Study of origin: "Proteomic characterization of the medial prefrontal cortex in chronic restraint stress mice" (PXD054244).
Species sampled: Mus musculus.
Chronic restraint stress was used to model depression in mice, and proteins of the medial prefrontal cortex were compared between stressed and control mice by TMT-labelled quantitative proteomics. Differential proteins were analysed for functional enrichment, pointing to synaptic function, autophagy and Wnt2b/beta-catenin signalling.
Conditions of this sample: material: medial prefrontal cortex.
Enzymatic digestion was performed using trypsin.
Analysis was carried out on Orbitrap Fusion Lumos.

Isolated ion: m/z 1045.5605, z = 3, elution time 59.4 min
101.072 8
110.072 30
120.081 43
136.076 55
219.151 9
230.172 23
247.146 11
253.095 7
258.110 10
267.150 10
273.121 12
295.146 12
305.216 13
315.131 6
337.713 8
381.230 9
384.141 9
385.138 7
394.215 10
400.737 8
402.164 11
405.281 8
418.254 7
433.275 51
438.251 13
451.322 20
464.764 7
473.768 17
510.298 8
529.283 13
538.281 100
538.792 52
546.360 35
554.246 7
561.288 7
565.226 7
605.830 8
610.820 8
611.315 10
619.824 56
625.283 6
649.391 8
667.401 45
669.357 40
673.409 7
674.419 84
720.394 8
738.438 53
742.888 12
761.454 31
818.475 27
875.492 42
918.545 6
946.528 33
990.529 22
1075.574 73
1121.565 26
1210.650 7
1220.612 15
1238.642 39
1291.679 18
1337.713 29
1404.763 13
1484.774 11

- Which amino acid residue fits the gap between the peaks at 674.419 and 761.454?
  The match is serine (S): gap 87.035, residue mass 87.032.

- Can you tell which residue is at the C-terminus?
  Lysine, written K.

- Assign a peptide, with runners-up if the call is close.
  [TMTpro]-QLQSGQEYVFFVLAVMDHAESK[TMTpro]
Chance of being right: 0.99

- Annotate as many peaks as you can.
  [(451.322, "y1"), (667.401, "y3"), (738.438, "y4"), (875.492, "y5"), (438.251, "y5^2"), (990.529, "y6"), (1121.565, "y7"), (561.288, "y7^2"), (610.820, "y8^2"), (1291.679, "y9"), (1404.763, "y10"), (433.275, "b1"), (546.360, "b2"), (674.419, "b3"), (761.454, "b4"), (818.475, "b5"), (946.528, "b6"), (1075.574, "b7"), (1238.642, "b8"), (1337.713, "b9"), (1484.774, "b10"), (649.391, "y3-18"), (405.281, "a1"), (918.545, "a6"), (1210.650, "a8"), (219.151, "VF-28 internal"), (247.146, "VF internal"), (253.095, "DH internal"), (258.110, "QE internal"), (267.150, "FF-28 internal"), (273.121, "QSG internal"), (295.146, "FF internal"), (315.131, "GQE internal"), (394.215, "VFF internal"), (402.164, "SGQE internal"), (101.072, "imm Q"), (110.072, "imm H"), (120.081, "imm F"), (136.076, "imm Y"), (305.216, "intact tag")]